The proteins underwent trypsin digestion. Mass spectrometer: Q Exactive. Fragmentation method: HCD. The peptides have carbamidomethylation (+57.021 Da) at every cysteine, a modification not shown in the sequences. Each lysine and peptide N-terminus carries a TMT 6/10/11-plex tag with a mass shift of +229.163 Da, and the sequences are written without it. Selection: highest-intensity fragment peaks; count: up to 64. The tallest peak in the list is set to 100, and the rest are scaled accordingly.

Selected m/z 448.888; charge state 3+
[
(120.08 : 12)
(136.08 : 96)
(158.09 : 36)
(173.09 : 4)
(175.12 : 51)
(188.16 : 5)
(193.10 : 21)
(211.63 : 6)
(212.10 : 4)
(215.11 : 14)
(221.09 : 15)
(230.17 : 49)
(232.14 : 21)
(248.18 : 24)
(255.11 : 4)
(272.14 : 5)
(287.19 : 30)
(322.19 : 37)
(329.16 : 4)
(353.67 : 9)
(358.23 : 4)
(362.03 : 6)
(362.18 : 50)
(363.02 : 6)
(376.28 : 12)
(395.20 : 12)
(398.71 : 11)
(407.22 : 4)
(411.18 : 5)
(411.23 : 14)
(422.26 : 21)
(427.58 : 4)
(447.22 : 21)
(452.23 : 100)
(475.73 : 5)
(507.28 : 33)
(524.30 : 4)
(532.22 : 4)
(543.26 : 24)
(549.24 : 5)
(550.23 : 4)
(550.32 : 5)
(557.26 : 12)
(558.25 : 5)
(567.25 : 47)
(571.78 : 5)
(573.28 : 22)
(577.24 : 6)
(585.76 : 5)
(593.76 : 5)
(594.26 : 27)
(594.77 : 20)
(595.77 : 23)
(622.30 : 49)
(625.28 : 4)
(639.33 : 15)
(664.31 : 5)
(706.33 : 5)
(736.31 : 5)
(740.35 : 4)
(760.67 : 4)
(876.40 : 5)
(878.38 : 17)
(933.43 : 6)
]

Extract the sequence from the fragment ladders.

The precursor ion (m/z 448.888, charge 3+) has a neutral mass of 1343.642 Da.

y ladder from the C-terminus, baseline water + proton = 19.018:
y1 175.12: +156.10 = R
y2 232.14: +57.02 = G
y3 395.20: +163.06 = Y
y4 452.23: +57.03 = G
y5 567.25: +115.02 = D
From the end of the y ladder to the whole peptide (MH+): 777.40 = a gap of unknown composition

With a proton (1.007) as the starting point, the b ladder from the N-terminus reads:
b1 287.19: +286.18 = G with the terminal +229.16
b3 507.28: +220.09 = a gap (could be G + Y, in either order)
b4 622.30: +115.02 = D

Between the cleavages of b 622.30 and y 567.25, by the precursor mass: 156.11 = R

Sequence with mass gaps: G{220.09}DRDGYGR.

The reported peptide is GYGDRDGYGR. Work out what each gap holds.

220.09 Da is YG, whose residues add up to 220.085.
Peptide mass: 1343.642 Da (calculated).

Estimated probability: 99%
Identified fragments: 136.08 (imm Y); 158.09 (y1-NH3); 175.12 (y1); 193.10 (internal-YG-CO); 215.11 (y2-NH3); 221.09 (internal-YG); 230.17 (tag ion); 232.14 (y2); 272.14 (internal-DR); 287.19 (b1); 329.16 (internal-GDR); 353.67 (y6-NH3(2+)); 362.18 (y6(2+)); 395.20 (y3); 411.18 (y7-NH3(2+)); 422.26 (a2); 447.22 (b6(2+)); 452.23 (y4); 475.73 (b7(2+)); 507.28 (b3); 549.24 (y5-H2O); 550.23 (y5-NH3); 557.26 (b8(2+)); 567.25 (y5); 622.30 (b4); 706.33 (y6-NH3); 876.40 (b6-NH3); 878.38 (y8-NH3); 933.43 (b7-NH3)